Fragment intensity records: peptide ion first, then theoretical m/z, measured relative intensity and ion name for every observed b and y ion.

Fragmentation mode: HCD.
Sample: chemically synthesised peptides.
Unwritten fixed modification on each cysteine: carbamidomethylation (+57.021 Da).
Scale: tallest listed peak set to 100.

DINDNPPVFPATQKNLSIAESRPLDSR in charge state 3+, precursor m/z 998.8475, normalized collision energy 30
175.119(3) y1
229.118(13) b2
262.151(100) y2
343.161(10) b3
415.728(5) y7 2+
458.188(12) b4
515.767(1) y9 2+
572.231(14) b5
587.315(5) y5
615.826(3) y11 2+
669.284(4) b6
672.367(1) y12 2+
729.389(3) y13 2+
793.436(1) y14 2+
830.448(5) y7
857.466(2) y15 2+
865.405(1) b8
907.990(3) y16 2+
943.508(3) y17 2+
992.035(64) y18 2+
1012.473(1) b9
1065.569(30) y19 2+
1115.103(6) y20 2+
1163.629(64) y21 2+
1204.614(5) b22 2+
1212.156(73) y22 2+
1269.177(10) y23 2+
1326.691(4) y24 2+
1367.196(3) b25 2+
1383.712(1) y25 2+

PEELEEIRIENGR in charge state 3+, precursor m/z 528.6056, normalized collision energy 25
175.119(1) y1
227.103(25) b2
346.183(2) y3
356.145(10) b3
372.709(2) y6 2+
429.251(32) y7 2+
469.229(3) b4
493.773(9) y8 2+
498.753(2) b8 2+
558.294(15) y9 2+
588.310(2) y5
598.272(3) b5
614.836(26) y10 2+
619.817(1) b10 2+
679.357(100) y11 2+
727.314(6) b6
743.878(72) y12 2+

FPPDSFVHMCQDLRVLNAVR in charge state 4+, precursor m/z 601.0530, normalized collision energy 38
175.119(32) y1
245.128(8) b2
274.187(1) y2
345.224(2) y3
459.267(4) y4
470.806(100) y8 2+
528.320(1) y9 2+
537.945(12) y13 3+
572.352(7) y5
649.001(7) y16 3+
671.420(9) y6
672.364(23) y11 2+
687.344(6) y17 3+
719.695(9) y18 3+
737.885(47) y12 2+
806.414(74) y13 2+
855.948(24) y14 2+
929.482(6) y15 2+
940.605(5) y8
972.998(14) y16 2+
1030.512(13) y17 2+

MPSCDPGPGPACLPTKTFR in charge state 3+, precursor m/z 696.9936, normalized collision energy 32
175.119(18) y1
316.133(9) b3
375.219(13) y6 2+
423.235(8) y3
431.761(5) y7 2+
591.190(19) b5
595.821(8) y10 2+
624.332(14) y11 2+
652.378(6) y5
672.858(42) y12 2+
701.369(30) y13 2+
745.264(15) b7
749.430(100) y6
749.895(92) y14 2+
807.409(5) y15 2+
862.515(11) y7
887.424(6) y16 2+
899.339(33) b9
979.467(8) y18 2+
1022.545(21) y8
1067.428(7) b11
1190.635(20) y10
1227.459(5) b12
1247.656(10) y11

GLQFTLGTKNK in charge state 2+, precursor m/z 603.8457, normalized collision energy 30
147.113(20) y1
171.113(37) b2
261.156(19) y2
299.171(51) b3
381.229(3) y7 2+
389.251(8) y3
446.240(4) b4
490.298(7) y4
518.793(37) y9 2+
547.320(50) y5
575.335(9) y10 2+
660.404(37) y6
761.452(64) y7
908.520(100) y8
1036.579(24) y9
1060.579(4) b10

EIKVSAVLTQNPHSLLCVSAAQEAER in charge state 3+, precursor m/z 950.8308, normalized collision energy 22
175.119(11) y1
243.134(5) b2
304.162(6) y2
371.229(12) b3
470.297(37) b4
557.329(8) b5
628.366(6) b6
632.300(11) y5
703.337(14) y6
727.435(9) b7
752.910(13) b14 2+
774.374(12) y7
785.886(6) y14 2+
809.452(9) b15 2+
834.412(40) y15 2+
861.406(30) y8
865.994(21) b16 2+
891.434(20) y16 2+
955.463(16) y17 2+
960.474(14) y9
995.543(11) b18 2+
1005.987(57) y18 2+
1039.059(8) b19 2+
1062.529(53) y19 2+
1112.063(36) y20 2+
1120.505(24) y10
1147.582(36) y21 2+
1183.668(11) b11
1191.098(100) y22 2+
1233.589(12) y11
1240.632(48) y23 2+
1433.705(10) y13